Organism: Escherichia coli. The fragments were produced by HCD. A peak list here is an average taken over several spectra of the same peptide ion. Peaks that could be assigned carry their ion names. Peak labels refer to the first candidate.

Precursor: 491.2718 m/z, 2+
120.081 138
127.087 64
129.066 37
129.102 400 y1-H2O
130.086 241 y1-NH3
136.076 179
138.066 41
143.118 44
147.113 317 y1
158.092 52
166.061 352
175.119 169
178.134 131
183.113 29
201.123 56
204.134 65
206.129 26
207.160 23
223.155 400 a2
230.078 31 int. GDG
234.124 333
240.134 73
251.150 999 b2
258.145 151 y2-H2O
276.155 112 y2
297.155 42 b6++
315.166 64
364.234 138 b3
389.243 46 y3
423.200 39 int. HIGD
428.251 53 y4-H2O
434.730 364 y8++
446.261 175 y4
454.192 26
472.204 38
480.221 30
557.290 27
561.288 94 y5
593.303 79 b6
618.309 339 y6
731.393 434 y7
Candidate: LHIGDGLEK (very high, 99%)
Modified residues: none; Calculated mass: 980.5291 Da; Intensity explained: 69%; Cleavages seen: 8 of 8; Residues whose order the peaks leave open: none